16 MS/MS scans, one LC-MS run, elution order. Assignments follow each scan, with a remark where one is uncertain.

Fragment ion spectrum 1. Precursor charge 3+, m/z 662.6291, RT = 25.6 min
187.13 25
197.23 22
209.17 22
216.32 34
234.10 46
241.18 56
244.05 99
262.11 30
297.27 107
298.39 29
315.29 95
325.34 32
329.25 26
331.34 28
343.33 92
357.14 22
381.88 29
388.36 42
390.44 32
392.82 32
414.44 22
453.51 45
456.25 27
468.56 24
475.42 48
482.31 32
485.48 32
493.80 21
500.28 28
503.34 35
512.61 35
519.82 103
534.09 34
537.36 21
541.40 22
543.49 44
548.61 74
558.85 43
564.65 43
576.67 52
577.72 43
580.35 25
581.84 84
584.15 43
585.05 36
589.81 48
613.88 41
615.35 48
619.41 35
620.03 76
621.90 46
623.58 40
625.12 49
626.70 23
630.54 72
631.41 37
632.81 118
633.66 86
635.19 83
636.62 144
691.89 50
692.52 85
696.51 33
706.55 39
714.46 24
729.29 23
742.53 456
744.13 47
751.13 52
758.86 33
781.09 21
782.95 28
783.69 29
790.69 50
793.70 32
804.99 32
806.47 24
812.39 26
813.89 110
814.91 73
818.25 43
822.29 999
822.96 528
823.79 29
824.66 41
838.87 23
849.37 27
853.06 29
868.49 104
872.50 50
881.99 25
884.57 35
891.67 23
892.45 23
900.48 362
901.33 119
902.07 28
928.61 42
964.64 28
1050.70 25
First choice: GEGVC[Carbamidomethyl]TTQ[Deamidated]NSQQC[Carbamidomethyl]M[Oxidation]LKK
Reliability: toss-up, 45%
Lower-ranked matches: GEGVC[Carbamidomethyl]TTQN[Deamidated]SQQC[Carbamidomethyl]M[Oxidation]LKK (long shot, 35%); GEGVC[Carbamidomethyl]TTQNSQQ[Deamidated]C[Carbamidomethyl]M[Oxidation]LKK (long shot, 10%)
The site of the modification is ambiguous.
Protein's organism: Sus scrofa
Marked peaks under the best match: 187.13 (b2), 244.05 (b3), 343.33 (b4), 388.36 (y3), 519.82 (y8^2+), 581.84 (y14^3+), 742.53 (y12^2+), 822.29 (y13^2+), 900.48 (y15^2+)

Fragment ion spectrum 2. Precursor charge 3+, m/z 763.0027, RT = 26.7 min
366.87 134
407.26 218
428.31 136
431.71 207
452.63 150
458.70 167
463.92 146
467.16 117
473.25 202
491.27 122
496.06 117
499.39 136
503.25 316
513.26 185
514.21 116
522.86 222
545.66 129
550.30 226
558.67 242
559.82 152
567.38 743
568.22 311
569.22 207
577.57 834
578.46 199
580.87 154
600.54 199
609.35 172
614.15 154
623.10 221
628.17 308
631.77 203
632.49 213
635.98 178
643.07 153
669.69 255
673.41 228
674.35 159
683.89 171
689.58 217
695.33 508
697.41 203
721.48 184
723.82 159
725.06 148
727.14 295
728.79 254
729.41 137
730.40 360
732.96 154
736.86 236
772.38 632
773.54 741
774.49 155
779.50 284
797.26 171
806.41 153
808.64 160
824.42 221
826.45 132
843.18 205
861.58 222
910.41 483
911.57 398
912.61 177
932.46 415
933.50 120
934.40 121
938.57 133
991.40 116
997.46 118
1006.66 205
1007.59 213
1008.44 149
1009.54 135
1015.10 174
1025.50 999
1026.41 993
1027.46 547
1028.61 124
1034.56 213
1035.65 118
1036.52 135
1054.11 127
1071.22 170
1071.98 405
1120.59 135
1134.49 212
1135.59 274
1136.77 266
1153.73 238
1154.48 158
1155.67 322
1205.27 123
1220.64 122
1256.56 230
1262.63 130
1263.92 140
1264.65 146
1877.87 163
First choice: C[Carbamidomethyl]LRGEGVC[Carbamidomethyl]TTQN[Deamidated]SQQC[Carbamidomethyl]M[Oxidation]LK
Reliability: toss-up, 60%
Lower-ranked matches: C[Carbamidomethyl]LRGEGVC[Carbamidomethyl]TTQNSQ[Deamidated]QC[Carbamidomethyl]M[Oxidation]LK (toss-up, 40%)
The site of the modification is ambiguous.
Protein's organism: Sus scrofa
Marked peaks under the best match: 407.26 (y3), 513.26 (y8^2+), 550.30 (y4-17), 567.38 (y4), 568.22 (y4 13C), 577.57 (y9^2+), 628.17 (y10^2+), 631.77 (b11^2+), 673.41 (b6), 689.58 (b12^2+), 695.33 (y5), 723.82 (b13-18^2+), 732.96 (b13^2+), 772.38 (b7), 806.41 (y6-17), 910.41 (y7), 932.46 (b8), 933.50 (b8 13C), 1007.59 (y17^2+), 1025.50 (y8), 1071.22 (b18^2+), 1134.49 (b10), 1262.63 (b11)

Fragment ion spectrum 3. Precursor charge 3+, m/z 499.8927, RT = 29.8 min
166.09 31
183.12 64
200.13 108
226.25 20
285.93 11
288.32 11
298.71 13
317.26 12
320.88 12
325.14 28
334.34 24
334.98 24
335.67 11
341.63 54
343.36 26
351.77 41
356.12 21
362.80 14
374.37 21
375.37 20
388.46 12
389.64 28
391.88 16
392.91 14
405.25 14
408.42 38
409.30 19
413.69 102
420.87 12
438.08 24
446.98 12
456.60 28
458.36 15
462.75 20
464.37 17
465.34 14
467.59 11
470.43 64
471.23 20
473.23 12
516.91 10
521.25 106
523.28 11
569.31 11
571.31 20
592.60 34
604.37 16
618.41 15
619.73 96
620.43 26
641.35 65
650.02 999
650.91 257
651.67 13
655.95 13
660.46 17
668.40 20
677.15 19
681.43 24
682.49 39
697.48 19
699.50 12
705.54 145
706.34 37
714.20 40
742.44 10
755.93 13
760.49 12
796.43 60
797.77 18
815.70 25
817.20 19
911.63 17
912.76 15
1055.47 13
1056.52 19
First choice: AQN[Deamidated]KGSDDC[Carbamidomethyl]GGFLK
Reliability: very likely, 90%
Lower-ranked matches: nothing close
PTMs: deamidation on N3 and carbamidomethylation on C9
Share of listed intensity explained: 46%
Marked peaks: 183.12 (b2-17), 200.13 (b2), 351.77 (b7^2+), 521.25 (y5), 592.60 (y11^2+), 619.73 (b12^2+), 650.02 (y12^2+), 681.43 (y6), 796.43 (y7)

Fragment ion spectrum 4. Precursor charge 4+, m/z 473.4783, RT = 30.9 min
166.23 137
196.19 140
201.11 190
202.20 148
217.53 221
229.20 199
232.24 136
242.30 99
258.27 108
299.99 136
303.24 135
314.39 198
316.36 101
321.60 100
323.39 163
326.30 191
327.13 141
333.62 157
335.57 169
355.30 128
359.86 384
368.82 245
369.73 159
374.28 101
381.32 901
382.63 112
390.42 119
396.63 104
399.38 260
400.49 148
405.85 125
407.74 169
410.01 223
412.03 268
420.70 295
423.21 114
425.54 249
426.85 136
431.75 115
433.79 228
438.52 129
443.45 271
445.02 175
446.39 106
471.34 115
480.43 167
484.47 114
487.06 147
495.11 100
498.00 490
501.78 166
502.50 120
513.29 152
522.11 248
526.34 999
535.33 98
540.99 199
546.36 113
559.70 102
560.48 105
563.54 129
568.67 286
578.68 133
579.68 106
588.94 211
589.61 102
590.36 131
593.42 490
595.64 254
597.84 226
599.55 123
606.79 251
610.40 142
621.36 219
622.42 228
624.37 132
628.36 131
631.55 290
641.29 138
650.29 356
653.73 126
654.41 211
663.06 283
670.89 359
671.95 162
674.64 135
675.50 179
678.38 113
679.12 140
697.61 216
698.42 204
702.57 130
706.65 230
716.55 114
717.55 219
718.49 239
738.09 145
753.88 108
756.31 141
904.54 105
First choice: not identified

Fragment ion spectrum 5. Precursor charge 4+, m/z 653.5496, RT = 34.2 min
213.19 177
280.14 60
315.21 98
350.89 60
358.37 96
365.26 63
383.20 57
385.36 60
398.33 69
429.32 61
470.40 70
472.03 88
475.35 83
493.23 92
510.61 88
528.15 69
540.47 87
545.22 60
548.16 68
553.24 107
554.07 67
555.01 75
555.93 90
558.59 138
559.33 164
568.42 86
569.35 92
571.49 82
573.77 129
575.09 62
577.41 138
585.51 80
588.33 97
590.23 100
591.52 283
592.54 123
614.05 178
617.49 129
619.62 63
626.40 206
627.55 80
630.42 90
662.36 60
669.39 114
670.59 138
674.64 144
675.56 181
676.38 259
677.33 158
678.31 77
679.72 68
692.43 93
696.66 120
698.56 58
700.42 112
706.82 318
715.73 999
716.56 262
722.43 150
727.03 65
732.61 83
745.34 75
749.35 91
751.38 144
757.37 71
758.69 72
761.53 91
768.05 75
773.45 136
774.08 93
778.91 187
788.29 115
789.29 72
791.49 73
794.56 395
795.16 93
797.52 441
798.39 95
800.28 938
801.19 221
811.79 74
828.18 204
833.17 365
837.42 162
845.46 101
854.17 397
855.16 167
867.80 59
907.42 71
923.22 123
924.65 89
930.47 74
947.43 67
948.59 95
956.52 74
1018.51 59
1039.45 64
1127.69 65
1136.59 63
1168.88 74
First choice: IVKETEGM[Oxidation]NYWQGWKN[Deamidated]HC[Carbamidomethyl]EGK
Reliability: very likely, 90%
Lower-ranked matches: IVKETEGM[Oxidation]NYWQ[Deamidated]GWKNHC[Carbamidomethyl]EGK (long shot, 5%)
The site of the modification is ambiguous.
PTMs: oxidation on M8, deamidation on N16 and carbamidomethylation on C18
Share of listed intensity explained: 36%
Marked peaks under the best match: 213.19 (b2), 315.21 (y3-18), 350.89 (b6^2+), 470.40 (b4), 493.23 (y4), 553.24 (b5-18), 571.49 (b5), 591.52 (b10^2+), 630.42 (y5), 700.42 (b6), 706.82 (y11-18^2+ or b17^3+), 715.73 (y11^2+), 745.34 (y6), 757.37 (b7), 794.56 (y19-18^3+), 797.52 (y12^2+), 800.28 (y19^3+), 854.17 (y13^2+), 956.52 (y15^2+), 1018.51 (b9)

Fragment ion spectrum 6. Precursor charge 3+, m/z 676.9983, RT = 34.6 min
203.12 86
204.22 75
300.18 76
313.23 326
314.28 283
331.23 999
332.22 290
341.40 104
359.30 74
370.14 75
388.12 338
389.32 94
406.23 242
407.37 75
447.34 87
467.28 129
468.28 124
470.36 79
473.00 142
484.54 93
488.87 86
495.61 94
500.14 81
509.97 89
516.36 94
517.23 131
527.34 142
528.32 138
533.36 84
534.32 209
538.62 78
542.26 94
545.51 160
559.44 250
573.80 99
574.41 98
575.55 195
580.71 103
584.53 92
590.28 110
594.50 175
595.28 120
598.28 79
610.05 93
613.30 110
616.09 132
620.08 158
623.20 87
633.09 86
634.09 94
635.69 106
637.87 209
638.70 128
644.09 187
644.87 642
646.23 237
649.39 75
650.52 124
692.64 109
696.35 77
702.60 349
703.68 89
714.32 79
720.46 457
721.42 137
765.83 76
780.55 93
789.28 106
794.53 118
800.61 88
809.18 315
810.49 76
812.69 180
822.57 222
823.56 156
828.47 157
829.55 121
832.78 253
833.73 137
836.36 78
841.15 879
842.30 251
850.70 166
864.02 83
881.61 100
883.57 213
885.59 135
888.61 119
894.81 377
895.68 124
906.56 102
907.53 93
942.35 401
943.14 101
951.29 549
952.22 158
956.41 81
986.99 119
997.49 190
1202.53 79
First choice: KIVKETEGM[Oxidation]NYWQGW[Oxidation]K
Reliability: likely, 75%
Lower-ranked matches: nothing close
Marked peaks: 313.23 (a3), 331.23 (y2-18), 406.23 (y3), 407.37 (y3 13C), 534.32 (y4), 573.80 (b10^2+), 720.46 (y5), 721.42 (y5 13C), 810.49 (b7-18), 812.69 (b13^2+), 828.47 (b7), 841.15 (b14^2+), 883.57 (y6), 885.59 (b8), 894.81 (y14^2+), 942.35 (b15^2+), 951.29 (y15^2+), 997.49 (y7)

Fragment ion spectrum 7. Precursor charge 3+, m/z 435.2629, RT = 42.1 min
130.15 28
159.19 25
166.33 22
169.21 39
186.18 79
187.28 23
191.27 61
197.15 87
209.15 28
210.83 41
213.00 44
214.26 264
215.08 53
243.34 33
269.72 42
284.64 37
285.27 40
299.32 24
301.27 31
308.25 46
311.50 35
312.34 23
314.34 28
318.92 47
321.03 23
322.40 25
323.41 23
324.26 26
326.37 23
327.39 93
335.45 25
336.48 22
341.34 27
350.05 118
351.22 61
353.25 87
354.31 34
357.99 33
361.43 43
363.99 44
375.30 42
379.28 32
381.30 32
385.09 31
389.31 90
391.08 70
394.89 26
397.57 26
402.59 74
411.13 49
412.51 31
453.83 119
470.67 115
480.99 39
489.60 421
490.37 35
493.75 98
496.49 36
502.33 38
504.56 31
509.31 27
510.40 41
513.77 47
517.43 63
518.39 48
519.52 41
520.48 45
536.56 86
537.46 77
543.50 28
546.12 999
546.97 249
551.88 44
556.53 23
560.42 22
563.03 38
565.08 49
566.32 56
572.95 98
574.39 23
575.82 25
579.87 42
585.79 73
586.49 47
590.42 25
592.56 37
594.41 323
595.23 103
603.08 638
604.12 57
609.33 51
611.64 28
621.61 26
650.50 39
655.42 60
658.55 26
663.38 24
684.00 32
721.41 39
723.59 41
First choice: VNLAELFK[Carbamidomethyl]GKK
Reliability: long shot, 35%
Lower-ranked matches: VNLAELFKGK[Carbamidomethyl]K (long shot, 35%)
The site of the modification is ambiguous.
Marked peaks under the best match: 197.15 (b2-17), 214.26 (b2), 327.39 (b3), 389.31 (y6^2+), 453.83 (y7^2+), 489.60 (y8^2+), 517.43 (y4), 546.12 (y9^2+), 603.08 (y10^2+)

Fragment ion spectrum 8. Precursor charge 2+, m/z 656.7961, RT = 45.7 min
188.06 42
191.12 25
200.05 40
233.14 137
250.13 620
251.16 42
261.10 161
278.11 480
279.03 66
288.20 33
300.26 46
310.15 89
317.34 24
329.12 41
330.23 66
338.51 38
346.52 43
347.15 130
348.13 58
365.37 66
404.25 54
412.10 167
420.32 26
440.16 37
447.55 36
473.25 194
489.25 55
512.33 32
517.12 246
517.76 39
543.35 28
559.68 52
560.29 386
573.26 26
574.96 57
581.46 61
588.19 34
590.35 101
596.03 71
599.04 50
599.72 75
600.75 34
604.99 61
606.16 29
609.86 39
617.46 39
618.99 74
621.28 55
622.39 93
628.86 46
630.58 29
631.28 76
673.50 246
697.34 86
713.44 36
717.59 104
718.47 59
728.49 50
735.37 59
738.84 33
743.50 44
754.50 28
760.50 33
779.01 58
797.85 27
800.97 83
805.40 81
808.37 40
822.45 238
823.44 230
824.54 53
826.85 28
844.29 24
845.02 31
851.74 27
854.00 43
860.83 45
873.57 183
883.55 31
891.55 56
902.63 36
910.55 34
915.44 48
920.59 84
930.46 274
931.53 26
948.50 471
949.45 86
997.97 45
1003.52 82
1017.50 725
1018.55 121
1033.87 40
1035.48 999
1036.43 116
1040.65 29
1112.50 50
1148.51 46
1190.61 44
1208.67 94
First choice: NYSGW[Dioxidation]ISYYK
Reliability: very likely, 90%
Lower-ranked matches: nothing close
PTMs: dioxidation on W5
Share of listed intensity explained: 55%
Marked peaks: 250.13 (a2), 261.10 (b2-17), 278.11 (b2), 310.15 (y2), 347.15 (b3-18), 404.25 (b4-18), 473.25 (y3), 543.35 (y4-17), 560.29 (y4), 673.50 (y5), 735.37 (b6-18), 822.45 (b7-18), 930.46 (y7-18), 931.53 (y7-18 13C), 948.50 (y7), 949.45 (y7 13C), 1003.52 (b8), 1017.50 (y8-18), 1018.55 (y8-18 13C), 1035.48 (y8), 1036.43 (y8 13C), 1148.51 (b9-18)

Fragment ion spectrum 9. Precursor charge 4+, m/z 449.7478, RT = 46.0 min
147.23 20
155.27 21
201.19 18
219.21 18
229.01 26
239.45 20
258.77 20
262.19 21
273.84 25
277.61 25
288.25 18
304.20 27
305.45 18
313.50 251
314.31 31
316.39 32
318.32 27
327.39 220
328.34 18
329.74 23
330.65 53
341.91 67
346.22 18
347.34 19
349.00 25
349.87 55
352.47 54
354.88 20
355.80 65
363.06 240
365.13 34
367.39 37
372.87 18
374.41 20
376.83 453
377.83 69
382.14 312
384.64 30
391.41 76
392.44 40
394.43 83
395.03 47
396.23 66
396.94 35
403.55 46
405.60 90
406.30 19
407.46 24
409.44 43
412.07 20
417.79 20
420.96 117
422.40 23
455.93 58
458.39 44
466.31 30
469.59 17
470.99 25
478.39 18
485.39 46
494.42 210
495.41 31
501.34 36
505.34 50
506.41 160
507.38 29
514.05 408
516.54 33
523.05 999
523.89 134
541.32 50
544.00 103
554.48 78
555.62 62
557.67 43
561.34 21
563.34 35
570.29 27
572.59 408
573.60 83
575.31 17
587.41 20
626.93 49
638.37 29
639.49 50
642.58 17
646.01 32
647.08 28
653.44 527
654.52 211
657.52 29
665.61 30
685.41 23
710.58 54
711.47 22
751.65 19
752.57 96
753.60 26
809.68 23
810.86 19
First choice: THLPGFVEQAEALK[Carbamidomethyl]AK
Reliability: likely, 65%
Lower-ranked matches: nothing close
Marked peaks: 147.23 (y1), 327.39 (b6^2+), 376.83 (b7^2+), 382.14 (y10^3+), 394.43 (y7^2+), 506.41 (b5), 507.38 (b5 13C), 516.54 (y4), 523.05 (y9^2+), 572.59 (y10^2+), 587.41 (y5), 653.44 (b6), 654.52 (b6 13C), 752.57 (b7), 753.60 (b7 13C)

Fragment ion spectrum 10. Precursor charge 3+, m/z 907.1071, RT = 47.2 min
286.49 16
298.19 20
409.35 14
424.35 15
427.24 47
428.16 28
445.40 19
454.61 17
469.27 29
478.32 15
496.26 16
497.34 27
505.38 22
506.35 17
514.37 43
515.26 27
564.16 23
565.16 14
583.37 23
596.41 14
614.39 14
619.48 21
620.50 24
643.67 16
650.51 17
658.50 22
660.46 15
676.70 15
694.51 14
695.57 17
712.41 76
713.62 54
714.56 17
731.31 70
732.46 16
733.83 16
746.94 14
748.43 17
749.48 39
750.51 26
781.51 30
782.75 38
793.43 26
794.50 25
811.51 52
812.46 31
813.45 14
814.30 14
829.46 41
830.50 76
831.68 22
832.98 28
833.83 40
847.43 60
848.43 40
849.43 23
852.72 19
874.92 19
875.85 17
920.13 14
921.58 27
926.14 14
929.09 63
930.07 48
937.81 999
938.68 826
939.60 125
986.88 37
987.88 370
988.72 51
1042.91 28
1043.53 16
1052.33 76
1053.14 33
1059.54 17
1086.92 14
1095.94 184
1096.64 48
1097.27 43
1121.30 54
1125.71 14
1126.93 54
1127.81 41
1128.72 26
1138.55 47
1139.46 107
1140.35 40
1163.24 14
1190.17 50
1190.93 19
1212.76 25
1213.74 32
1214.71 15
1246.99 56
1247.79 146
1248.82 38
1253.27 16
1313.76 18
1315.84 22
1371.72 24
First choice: none found

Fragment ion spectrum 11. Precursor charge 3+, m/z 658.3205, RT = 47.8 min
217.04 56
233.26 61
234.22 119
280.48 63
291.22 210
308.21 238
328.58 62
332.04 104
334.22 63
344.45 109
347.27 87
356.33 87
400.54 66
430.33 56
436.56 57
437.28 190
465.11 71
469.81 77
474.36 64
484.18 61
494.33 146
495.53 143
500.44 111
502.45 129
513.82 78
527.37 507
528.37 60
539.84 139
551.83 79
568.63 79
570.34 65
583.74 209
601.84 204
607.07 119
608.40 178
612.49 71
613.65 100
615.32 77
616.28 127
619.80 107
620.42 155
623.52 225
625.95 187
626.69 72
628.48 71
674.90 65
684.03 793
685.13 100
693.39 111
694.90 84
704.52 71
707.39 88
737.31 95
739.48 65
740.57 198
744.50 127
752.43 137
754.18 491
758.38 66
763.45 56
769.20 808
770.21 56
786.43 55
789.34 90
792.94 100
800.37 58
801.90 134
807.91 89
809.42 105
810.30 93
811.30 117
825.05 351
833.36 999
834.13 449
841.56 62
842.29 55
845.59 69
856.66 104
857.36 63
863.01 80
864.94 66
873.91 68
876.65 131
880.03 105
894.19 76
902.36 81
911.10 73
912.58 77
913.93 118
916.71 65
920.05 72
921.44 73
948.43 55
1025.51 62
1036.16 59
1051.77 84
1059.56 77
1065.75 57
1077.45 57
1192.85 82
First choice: FC[Carbamidomethyl]EGLSILN[Deamidated]RGSSGM[Oxidation]TVK
Reliability: near certain, 98%
Lower-ranked matches: nothing close
PTMs: carbamidomethylation on C2, deamidation on N9 and oxidation on M15
Share of listed intensity explained: 33%
Marked peaks: 308.21 (b2), 347.27 (y3), 437.28 (b3), 469.81 (y9^2+), 494.33 (y4 or b4), 527.37 (y10^2+), 620.42 (y6-18), 684.03 (y13^2+), 707.39 (y7-18), 740.57 (b14^2+ or y14^2+), 769.20 (y15^2+), 833.36 (y16^2+), 913.93 (b17^2+ or y17^2+)

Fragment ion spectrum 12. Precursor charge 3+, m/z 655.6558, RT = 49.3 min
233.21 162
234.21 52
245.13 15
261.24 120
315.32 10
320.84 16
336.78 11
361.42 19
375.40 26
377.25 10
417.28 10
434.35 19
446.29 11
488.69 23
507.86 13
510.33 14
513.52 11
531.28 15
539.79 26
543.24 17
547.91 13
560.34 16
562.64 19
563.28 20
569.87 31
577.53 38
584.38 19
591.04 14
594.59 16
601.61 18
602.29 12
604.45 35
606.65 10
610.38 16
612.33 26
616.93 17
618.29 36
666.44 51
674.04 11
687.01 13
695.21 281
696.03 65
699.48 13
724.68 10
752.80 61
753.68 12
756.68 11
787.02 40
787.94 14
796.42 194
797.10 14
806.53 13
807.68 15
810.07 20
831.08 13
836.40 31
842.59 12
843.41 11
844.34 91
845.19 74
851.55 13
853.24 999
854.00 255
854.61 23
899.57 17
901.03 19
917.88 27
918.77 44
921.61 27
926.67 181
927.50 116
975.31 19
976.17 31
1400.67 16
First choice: IFNSDGPQK[Carbamidomethyl]DC[Carbamidomethyl]VWTIK
Reliability: likely, 65%
Lower-ranked matches: IFNSDGPQKD[Carbamidomethyl]C[Carbamidomethyl]VWTIK (long shot, 5%)
The site of the modification is ambiguous.
Marked peaks under the best match: 233.21 (a2), 261.24 (b2), 375.40 (b3), 577.53 (b5), 666.44 (y10^2+), 695.21 (y11^2+), 752.80 (y12^2+), 787.02 (y13-18^2+), 853.24 (y14^2+), 921.61 (y7), 926.67 (y15^2+)

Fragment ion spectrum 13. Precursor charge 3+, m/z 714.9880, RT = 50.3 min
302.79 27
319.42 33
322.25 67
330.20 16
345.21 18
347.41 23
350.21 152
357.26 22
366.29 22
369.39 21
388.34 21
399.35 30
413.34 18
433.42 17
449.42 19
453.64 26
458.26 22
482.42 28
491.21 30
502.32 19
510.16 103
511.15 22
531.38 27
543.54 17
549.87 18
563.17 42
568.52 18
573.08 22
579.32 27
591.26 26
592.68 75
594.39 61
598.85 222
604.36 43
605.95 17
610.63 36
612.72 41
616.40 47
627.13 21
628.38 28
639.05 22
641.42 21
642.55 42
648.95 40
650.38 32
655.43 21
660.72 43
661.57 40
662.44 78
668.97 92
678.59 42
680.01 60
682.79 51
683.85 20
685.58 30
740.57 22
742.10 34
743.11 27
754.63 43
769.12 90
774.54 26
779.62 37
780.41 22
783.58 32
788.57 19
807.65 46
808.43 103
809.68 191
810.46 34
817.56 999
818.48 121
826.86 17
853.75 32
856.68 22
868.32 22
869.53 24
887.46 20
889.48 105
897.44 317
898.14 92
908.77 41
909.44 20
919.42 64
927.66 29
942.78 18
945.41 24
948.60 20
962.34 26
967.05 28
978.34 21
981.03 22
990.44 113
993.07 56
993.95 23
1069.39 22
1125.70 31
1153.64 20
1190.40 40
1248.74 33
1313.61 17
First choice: YWC[Carbamidomethyl]PVTPNYDQDRAW[Oxidation]R
Reliability: likely, 70%
Lower-ranked matches: nothing close
Marked peaks: 322.25 (a2), 350.21 (b2), 510.16 (b3), 511.15 (b3 13C), 598.85 (y14^3+), 604.36 (y4), 668.97 (y10^2+), 769.12 (y12^2+), 808.43 (y13-18^2+), 817.56 (y13^2+), 897.44 (y14^2+), 990.44 (y15^2+), 1125.70 (y8)

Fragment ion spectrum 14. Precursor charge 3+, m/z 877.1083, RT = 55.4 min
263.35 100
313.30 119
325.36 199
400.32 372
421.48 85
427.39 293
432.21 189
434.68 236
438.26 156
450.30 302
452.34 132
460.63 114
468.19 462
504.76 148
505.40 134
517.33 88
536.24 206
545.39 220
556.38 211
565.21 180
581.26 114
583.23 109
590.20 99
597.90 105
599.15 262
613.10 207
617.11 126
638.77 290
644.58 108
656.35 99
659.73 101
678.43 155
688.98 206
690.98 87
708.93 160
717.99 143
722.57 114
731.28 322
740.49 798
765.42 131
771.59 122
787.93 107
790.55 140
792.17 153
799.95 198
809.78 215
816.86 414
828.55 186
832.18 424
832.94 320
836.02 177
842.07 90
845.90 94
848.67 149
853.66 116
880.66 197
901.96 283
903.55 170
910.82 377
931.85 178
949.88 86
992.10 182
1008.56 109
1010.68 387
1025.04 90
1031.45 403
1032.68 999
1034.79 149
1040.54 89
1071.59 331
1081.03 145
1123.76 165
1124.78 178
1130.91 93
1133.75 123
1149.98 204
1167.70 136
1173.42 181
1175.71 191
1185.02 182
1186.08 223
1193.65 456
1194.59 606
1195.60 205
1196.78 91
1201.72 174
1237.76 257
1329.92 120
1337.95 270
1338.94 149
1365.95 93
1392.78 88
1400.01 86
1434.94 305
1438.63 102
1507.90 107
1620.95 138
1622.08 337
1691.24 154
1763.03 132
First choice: ARGDGPWYQYPTIDKALIDHSPK at M+1
Reliability: toss-up, 55%
Lower-ranked matches: ARGDGPWYQ[Deamidated]YPTIDKALIDHSPK (long shot, 5%)
The 1 Da shift has two readings: isotope or deamidation.
Marked peaks under the best match: 313.30 (y3-18), 400.32 (b4), 452.34 (b8^2+), 468.19 (y4), 597.90 (b10^2+), 678.43 (y6-18), 717.99 (y13^2+), 740.49 (b7), 880.66 (y8), 903.55 (b8), 910.82 (b16^2+), 1008.56 (y9), 1031.45 (b9), 1123.76 (y10), 1149.98 (b20^2+), 1194.59 (b10), 1195.60 (b10 13C), 1337.95 (y12), 1338.94 (y12 13C), 1392.78 (b12), 1434.94 (y13), 1620.95 (b14)

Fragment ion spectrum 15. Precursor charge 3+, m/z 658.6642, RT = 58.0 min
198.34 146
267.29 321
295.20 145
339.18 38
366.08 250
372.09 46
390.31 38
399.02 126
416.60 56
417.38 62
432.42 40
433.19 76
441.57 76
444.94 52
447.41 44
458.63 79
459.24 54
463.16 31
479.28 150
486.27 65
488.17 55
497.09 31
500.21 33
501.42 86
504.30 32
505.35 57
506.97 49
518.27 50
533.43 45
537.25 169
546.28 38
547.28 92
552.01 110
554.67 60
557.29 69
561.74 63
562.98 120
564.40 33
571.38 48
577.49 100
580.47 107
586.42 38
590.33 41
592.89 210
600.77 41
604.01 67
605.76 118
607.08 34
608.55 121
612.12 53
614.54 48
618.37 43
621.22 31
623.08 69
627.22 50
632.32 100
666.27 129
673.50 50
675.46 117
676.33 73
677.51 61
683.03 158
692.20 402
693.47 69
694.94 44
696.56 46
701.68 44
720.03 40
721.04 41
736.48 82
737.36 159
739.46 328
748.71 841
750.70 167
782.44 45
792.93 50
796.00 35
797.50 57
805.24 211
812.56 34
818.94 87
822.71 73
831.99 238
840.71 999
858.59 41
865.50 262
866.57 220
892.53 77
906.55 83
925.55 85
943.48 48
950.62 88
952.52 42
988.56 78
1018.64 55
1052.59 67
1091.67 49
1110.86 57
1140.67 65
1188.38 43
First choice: FFALLTPTW[Dioxidation]KAETTC[Carbamidomethyl]R
Reliability: very likely, 85%
Lower-ranked matches: nothing close
PTMs: dioxidation on W9 and carbamidomethylation on C15
Share of listed intensity explained: 48%
Marked peaks: 267.29 (a2), 295.20 (b2), 366.08 (b3), 479.28 (b4), 537.25 (y4), 592.89 (y9^2+), 632.32 (y10-18^2+), 666.27 (y5), 675.46 (b6-18), 683.03 (y11-18^2+), 692.20 (y11^2+), 693.47 (b6), 737.36 (y6), 739.46 (y12-18^2+), 748.71 (y12^2+), 805.24 (y13^2+), 840.71 (y14^2+), 865.50 (y7)

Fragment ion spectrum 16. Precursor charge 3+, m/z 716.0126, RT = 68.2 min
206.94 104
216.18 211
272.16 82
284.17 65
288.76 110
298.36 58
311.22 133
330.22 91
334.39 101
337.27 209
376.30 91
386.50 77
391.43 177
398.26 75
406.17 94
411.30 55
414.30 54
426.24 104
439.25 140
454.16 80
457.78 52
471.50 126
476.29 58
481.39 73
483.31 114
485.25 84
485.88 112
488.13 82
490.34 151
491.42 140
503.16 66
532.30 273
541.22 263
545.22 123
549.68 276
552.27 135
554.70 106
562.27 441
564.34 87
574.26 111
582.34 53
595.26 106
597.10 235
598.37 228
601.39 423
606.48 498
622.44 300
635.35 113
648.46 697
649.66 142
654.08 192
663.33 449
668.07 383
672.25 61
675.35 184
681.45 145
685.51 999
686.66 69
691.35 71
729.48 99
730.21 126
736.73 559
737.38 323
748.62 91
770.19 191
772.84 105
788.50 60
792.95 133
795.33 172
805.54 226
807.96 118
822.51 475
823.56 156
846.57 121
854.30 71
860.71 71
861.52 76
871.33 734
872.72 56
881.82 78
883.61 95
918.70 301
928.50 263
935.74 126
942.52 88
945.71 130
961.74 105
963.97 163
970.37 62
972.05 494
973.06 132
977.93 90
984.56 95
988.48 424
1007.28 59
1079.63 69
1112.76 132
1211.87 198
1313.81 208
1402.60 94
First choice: D[Carbamidomethyl]SGHPASPYEIIFLRDSQG
Reliability: toss-up, 45%
Lower-ranked matches: DSGH[Carbamidomethyl]PASPYEIIFLRDSQG (long shot, 25%)
The site of the modification is ambiguous.
Marked peaks under the best match: 406.17 (y4), 454.16 (b4), 476.29 (b9-18^2+), 485.25 (b9^2+), 545.22 (y5-17), 549.68 (b10^2+), 562.27 (y5), 606.48 (b11^2+), 622.44 (b6), 648.46 (b17^3+), 654.08 (b12-18^2+), 675.35 (y6), 736.73 (b13^2+), 788.50 (b8-18), 792.95 (b14^2+), 805.54 (y7-17), 822.51 (y7), 823.56 (y7 13C), 871.33 (b15^2+), 928.50 (b16^2+), 935.74 (y8 or y17-17^2+), 972.05 (b17^2+)

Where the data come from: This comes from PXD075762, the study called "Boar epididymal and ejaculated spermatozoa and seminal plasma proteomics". The biological source of the sample is Sus scrofa domesticus. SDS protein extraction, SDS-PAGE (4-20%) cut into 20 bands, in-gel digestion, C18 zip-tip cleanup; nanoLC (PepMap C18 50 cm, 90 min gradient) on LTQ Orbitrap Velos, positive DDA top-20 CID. Conditions of this sample: strain: Pietrain; material: ejaculated spermatozoa; health: mature fertile; fraction: gel band 17; extract: SDS extraction, SDS-PAGE in-gel tryptic digest. Digest: trypsin. Tandem mass spectra were obtained on LTQ Orbitrap Velos by means of CID fragmentation. Fragments were measured at unit resolution, so match them within 0.5 m/z.